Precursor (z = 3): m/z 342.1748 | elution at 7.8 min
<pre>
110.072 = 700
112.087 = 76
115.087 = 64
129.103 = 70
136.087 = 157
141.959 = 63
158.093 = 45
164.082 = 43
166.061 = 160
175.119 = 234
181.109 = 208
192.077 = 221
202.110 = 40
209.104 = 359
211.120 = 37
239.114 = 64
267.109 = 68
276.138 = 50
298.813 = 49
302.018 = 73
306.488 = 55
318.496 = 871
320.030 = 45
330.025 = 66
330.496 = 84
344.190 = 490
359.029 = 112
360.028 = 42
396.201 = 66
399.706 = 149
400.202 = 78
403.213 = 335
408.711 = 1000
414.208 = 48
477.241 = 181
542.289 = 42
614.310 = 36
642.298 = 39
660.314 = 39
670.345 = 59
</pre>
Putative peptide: AHEGARPMR (prob. 0.99)
Formula: C41H69N17O12S
Calculated mass: 1023.5032 Da
Precursor error: -0.6 ppm
Matched intensity: 76%
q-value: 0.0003
Neutral mass: 1023.503 Da
Identified fragments:
<pre>
110.072 = 700 (imm(H))
112.087 = 76 (imm(R-17))
115.087 = 64 (none)
129.103 = 70 (none)
136.087 = 157 (none)
141.959 = 63 (none)
158.093 = 45 (y1-17)
164.082 = 43 (none)
166.061 = 160 (none)
175.119 = 234 (y1)
181.109 = 208 (a2)
192.077 = 221 (none)
202.110 = 40 (y3^2)
209.104 = 359 (b2)
211.120 = 37 (none)
239.114 = 64 (int. HE-28)
267.109 = 68 (int. HE)
276.138 = 50 (none)
298.813 = 49 (none)
302.018 = 73 (none)
306.488 = 55 (none)
318.496 = 871 (y8^3)
320.030 = 45 (none)
330.025 = 66 (none)
330.496 = 84 (none)
344.190 = 490 (y6^2)
359.029 = 112 (none)
360.028 = 42 (none)
396.201 = 66 (none)
399.706 = 149 (y7-18^2)
400.202 = 78 (y7-17^2)
403.213 = 335 (y3)
408.711 = 1000 (y7^2)
414.208 = 48 (int. EGAR)
477.241 = 181 (y8^2)
542.289 = 42 (y4-17)
614.310 = 36 (none)
642.298 = 39 (none)
660.314 = 39 (none)
670.345 = 59 (y6-17)
</pre>

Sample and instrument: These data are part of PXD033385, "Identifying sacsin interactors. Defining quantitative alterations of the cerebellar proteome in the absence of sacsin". The study's record names Homo sapiens and Mus musculus. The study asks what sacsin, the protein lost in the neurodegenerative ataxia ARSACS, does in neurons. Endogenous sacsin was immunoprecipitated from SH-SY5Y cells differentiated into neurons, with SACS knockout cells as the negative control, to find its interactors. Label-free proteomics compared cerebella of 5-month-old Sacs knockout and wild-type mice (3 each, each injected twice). Experimental condition: strain: SH-SY5Y; material: SH-SY5Y cells differentiated into neurons; genotype: wild type; treatment: anti-sacsin immunoprecipitation; extract: sacsin immunoprecipitation eluate; method: Q Exactive HF. The protease here was trypsin. Frag. method: HCD.